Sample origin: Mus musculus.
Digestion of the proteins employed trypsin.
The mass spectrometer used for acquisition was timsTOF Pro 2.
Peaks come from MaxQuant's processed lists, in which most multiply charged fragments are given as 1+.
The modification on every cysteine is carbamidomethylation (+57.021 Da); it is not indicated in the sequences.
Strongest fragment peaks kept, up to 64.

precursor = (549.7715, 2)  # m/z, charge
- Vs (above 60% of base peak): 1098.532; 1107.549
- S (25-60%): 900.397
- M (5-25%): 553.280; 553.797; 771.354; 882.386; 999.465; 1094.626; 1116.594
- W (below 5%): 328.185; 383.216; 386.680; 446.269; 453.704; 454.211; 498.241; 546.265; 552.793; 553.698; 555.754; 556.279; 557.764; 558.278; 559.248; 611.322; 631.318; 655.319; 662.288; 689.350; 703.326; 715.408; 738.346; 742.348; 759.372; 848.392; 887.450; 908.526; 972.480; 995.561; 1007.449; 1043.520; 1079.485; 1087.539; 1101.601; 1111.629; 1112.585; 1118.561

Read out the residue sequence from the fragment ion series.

At charge 2+, a precursor m/z of 549.7715 gives a neutral mass of 1097.528 Da.

Reading from the C-terminal end, the y series starts at water plus a proton (19.018):
y(n) 383.216: +364.198 = a gap, not read here
y(n) 498.241: +115.025 = D
y(n) 611.322: +113.081 = L/I
y(n) 771.354: +160.032 = C(+57.02)
y(n) 900.397: +129.043 = E
y(n) 999.465: +99.068 = V
Beyond the last y ion, up to the whole peptide (MH+): 99.07 = V

From these steps alone: VVECLD[364.198 Da]. Any L could be I.

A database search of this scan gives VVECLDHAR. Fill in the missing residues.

HAR accounts for the 364.198 gap (calc. 364.197).
The peptide's calculated mass is 1097.529 Da.

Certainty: 99%
Fragment annotation:
* 328.185 = b3
* 383.216 = y3
* 498.241 = y4
* 611.322 = y5
* 771.354 = y6
* 882.386 = y7-H2O
* 900.397 = y7
* 999.465 = y8
* 1098.532 = p